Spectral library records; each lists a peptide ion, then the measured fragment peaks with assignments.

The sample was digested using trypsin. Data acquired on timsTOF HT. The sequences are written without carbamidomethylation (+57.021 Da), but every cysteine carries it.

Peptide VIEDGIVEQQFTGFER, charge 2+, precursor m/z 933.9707
- 331.144 (78)
- 451.227 (35) <y3>
- 457.227 (63) <b4>
- 496.243 (51) <b5-H2O>
- 508.248 (94) <y4>
- 508.255 (74)
- 514.254 (125) <b5>
- 599.340 (42) <a6>
- 609.301 (120) <y5>
- 627.336 (311) <b6>
- 627.353 (45)
- 678.321 (126)
- 698.408 (37) <a7>
- 726.403 (150) <b7>
- 739.850 (40)
- 756.371 (88) <y6>
- 855.442 (35) <b8>
- 855.457 (35)
- 884.429 (101) <y7>
- 925.953 (60)
- 926.467 (36)
- 983.508 (48) <b9>
- 1012.488 (87) <y8>
- 1111.560 (50) <b10>
- 1141.534 (88) <y9>
- 1142.534 (88) <y9 13C>
- 1240.595 (140) <y10>
- 1473.694 (83)
- 1519.680 (69)
- 1525.739 (38) <y13>
- 1537.696 (888)
- 1608.731 (231)
- 1654.779 (197) <y14>
- 1803.878 (39)
- 1809.800 (84)
- 1848.922 (130)
- 1849.814 (248)
- 1866.928 (999) <prec>
- 1867.828 (704)
- 1869.826 (170)
Certainty: 0.99